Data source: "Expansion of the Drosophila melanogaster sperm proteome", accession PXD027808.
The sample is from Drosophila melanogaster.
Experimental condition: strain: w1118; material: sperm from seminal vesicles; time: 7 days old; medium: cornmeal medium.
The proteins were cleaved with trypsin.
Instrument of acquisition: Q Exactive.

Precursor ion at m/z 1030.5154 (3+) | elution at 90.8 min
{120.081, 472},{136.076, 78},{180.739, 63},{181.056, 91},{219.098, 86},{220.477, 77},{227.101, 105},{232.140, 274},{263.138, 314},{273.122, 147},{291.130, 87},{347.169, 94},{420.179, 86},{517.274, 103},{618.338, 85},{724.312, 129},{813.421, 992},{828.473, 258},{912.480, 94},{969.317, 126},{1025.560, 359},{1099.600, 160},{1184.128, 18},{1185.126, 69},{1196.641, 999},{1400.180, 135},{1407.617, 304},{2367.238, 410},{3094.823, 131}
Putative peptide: (+42.01)-TFEESSPETHIFFVLSPGVDPLKDVEK
How sure: 35%
Also possible: none close
Explained peaks: 618.338 y5, 828.473 y7 +PL, 1099.600 y10 +GVD, 1196.641 y11 +P, 2367.238 y21, 1184.128 y21^2, 1400.180 y25^2, 291.130 b2 +(+42.01)-TF, 420.179 b3 +E, 724.312 b12^2, 1025.560 y9-17, 813.421 y15-17^2, 273.122 b2-18, 263.138 a2, 227.101 int PE, 120.081 immonium F